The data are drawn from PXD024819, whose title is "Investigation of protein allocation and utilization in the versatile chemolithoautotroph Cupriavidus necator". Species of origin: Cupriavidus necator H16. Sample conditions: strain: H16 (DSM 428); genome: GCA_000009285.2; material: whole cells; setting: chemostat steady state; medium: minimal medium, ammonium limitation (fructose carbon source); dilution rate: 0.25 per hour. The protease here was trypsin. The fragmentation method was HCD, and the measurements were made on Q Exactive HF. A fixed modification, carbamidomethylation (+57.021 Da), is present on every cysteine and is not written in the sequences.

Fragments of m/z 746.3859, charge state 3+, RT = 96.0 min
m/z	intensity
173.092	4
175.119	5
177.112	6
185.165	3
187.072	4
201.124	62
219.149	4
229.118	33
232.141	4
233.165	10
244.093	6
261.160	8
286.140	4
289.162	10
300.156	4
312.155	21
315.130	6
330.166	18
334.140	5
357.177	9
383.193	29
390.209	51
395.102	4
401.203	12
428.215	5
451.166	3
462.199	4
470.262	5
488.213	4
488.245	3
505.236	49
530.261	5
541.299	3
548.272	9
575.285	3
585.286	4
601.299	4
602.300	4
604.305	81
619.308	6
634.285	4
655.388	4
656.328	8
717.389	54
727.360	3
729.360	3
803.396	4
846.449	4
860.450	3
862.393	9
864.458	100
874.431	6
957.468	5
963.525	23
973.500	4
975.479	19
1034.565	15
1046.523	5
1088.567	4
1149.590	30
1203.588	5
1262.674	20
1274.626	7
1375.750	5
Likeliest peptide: DITAFADQLLDAVFLVDTGGR
ID confidence: 99%
Precursor mass error: -0.8 ppm | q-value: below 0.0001 | Protein's organism: Cupriavidus necator | Observed mass: 2236.136 Da
Fragment matches:
- y1, 175.119
- y2, 232.141
- y3, 289.162
- y4, 390.209
- y5, 505.236
- y6, 604.305
- y7, 717.389
- y8, 864.458
- y9, 963.525
- y10, 1034.565
- y11, 1149.590
- y12, 1262.674
- y13, 1375.750
- b2, 229.118
- b3, 330.166
- b4, 401.203
- b5, 548.272
- b6, 619.308
- b8, 862.393
- b9, 975.479
- b10, 1088.567
- b11, 1203.588
- b12, 1274.626
- y5-NH3, 488.213
- y8-H2O, 846.449
- b3-H2O, 312.155
- b4-H2O, 383.193
- b5-H2O, 530.261
- b6-H2O, 601.299
- b9-H2O, 957.468
- a2, 201.124
- internal TA, 173.092
- internal AD, 187.072
- internal FL-CO, 233.165
- internal DQ, 244.093
- internal FL, 261.160
- internal DAV, 286.140
- internal LDA, 300.156
- internal ADQ, 315.130
- internal FAD, 334.140
- internal DQL, 357.177
- internal ADQL, 428.215
- internal FADQ, 462.199
- internal DQLL, 470.262